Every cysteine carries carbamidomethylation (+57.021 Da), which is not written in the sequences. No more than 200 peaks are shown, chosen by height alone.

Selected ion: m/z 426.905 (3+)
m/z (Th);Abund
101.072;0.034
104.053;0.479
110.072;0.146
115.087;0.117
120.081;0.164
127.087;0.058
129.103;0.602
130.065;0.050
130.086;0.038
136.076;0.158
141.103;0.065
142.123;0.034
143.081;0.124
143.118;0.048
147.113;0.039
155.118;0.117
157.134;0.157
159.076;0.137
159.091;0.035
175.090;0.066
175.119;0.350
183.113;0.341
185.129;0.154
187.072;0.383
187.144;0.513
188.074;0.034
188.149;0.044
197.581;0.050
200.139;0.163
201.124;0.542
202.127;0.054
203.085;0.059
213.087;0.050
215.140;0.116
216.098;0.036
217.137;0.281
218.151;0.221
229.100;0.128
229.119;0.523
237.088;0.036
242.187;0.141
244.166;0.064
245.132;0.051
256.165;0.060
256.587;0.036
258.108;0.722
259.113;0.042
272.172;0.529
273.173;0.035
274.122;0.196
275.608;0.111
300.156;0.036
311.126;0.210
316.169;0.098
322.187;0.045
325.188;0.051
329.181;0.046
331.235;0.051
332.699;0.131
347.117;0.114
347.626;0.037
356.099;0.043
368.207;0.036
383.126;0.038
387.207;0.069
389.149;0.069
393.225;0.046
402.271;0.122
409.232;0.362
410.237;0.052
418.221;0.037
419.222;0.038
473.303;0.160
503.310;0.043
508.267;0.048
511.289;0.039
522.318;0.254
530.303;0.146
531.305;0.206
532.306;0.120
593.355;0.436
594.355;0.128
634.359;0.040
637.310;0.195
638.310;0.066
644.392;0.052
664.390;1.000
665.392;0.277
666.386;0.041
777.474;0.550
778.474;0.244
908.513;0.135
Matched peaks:
| m/z | ion |
|---|---|
| 104.053 | imm(M) |
| 110.072 | imm(H) |
| 115.087 | int. AA-CO |
| 143.081 | int. AA |
| 157.134 | int. LA-CO |
| 159.076 | int. DA-CO |
| 175.090 | int. AM-CO |
| 175.119 | y1 |
| 185.129 | int. LA |
| 187.072 | int. DA |
| 188.074 | int. DA M+1 |
| 201.124 | a2 |
| 202.127 | a2 M+1 |
| 203.085 | int. AM |
| 217.137 | int. ML-CO |
| 229.119 | b2 |
| 245.132 | int. ML |
| 256.165 | int. LAA |
| 258.108 | int. DAA |
| 259.113 | int. DAA M+1 |
| 272.172 | y2 |
| 273.173 | y2 M+1 |
| 274.122 | int. AAM |
| 300.156 | b3 |
| 316.169 | int. AML |
| 322.187 | int. ALH |
| 332.699 | y6^2 |
| 387.207 | int. AAML |
| 389.149 | int. DAAM |
| 393.225 | int. AALH |
| 409.232 | y3 |
| 410.237 | y3 M+1 |
| 522.318 | y4 |
| 593.355 | y5 |
| 594.355 | y5 M+1 |
| 664.390 | y6 |
| 665.392 | y6 M+1 |
| 777.474 | y7 |
| 778.474 | y7 M+1 |
| 908.513 | y8 |
Peptide candidates:
1) IDAAMLAALHPR [very strong]
Modified residues: none | Chemical formula: C56H95N17O15S | Theoretical neutral mass: 1277.6914 Da | Intensity explained: 63% | Cleavages seen: 10 of 11 | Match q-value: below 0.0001 | Source protein: L-lysine 2,3-aminomutase (Pden_1666, A1B2L9) | Position in protein: 206-217 | Protein's organism: Paracoccus denitrificans | Precursor neutral mass: 1277.693 Da

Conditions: The sample originates from Paracoccus denitrificans PD1222. The sample: strain: PD1222; material: cells; time: mid-exponential phase; extract: SDS lysate, tryptic peptides (SP3). enzyme=trypsin. What were the spectra measured on? Q Exactive.